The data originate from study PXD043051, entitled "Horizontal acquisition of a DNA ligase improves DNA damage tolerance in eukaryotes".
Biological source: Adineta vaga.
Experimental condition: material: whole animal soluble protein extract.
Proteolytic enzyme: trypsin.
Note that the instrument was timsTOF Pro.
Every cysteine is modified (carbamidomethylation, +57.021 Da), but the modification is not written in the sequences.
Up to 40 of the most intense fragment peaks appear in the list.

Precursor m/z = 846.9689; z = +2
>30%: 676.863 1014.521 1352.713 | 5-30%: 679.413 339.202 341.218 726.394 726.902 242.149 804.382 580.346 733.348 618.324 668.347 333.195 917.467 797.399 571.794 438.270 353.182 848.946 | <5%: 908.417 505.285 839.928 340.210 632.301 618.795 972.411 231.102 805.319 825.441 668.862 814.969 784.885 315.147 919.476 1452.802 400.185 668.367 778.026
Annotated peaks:
  618.32 y5
  733.35 y6
  804.38 y7
  917.47 y8
  1014.52 y9
  571.79 y10 2+
  1352.71 y12
  676.86 y12 2+
  726.39 y13 2+
  242.15 b2
  341.22 b3
  438.27 b4
  679.41 b6
  668.35 y12-NH3 2+
  339.20 PLQ internal
  726.90 y13 2+ M+1
Candidate peptides:
1. LQVPLQPLADNLESR - 99%
Modifications: none
Theoretical neutral mass: 1691.9206 Da
Precursor mass error: +1.5 ppm
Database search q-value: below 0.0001
Residues whose order the peaks leave open: L1-Q2, N11-R15